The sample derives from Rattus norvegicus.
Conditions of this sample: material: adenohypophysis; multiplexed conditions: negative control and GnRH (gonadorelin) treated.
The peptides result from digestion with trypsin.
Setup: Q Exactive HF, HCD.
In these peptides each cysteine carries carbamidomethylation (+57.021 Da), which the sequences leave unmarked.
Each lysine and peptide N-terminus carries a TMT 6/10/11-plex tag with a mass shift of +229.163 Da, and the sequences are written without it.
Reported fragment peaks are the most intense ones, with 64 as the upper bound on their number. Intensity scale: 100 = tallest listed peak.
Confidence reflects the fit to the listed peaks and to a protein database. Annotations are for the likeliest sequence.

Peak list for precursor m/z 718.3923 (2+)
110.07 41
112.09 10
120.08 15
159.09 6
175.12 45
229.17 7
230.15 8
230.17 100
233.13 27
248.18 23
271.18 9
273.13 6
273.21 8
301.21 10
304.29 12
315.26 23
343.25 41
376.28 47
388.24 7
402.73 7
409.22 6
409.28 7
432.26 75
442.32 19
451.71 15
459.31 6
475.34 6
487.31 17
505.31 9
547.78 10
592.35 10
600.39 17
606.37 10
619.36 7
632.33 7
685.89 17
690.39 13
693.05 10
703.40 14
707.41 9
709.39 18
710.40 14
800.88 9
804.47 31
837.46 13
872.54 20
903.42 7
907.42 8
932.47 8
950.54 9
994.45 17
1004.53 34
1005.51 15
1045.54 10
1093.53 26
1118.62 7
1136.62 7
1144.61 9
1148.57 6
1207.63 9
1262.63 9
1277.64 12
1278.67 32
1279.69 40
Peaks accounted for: 175.12 = y1; 432.26 = y4; 907.42 = y8; 994.45 = y9; 1093.53 = y10; 343.25 = b1; 442.32 = b2; 1004.53 = b7; 1148.57 = b9; 271.18 = y2-NH3; 315.26 = a1; 709.39 = precursor-H2O++; 112.09 = R-NH3 immonium; 159.09 = W immonium; 230.17 = whole tag
Matches: {"IVSSSWDGSLR": "99%"}
Modified residues: only the fixed ones | Chemical formula: C60[13C]4H103N16[15N]O20 | Monoisotopic mass: 1434.7670 Da | Error: +2.1 ppm | Explained intensity: 40% | Protein match: DDB1- and CUL4-associated factor 11 (Dcaf11, Q5M9G8) | Protein positions: 498-508 | Precursor neutral mass: 1434.770 Da | Residues whose order the peaks leave open: S4-D7, G8-S9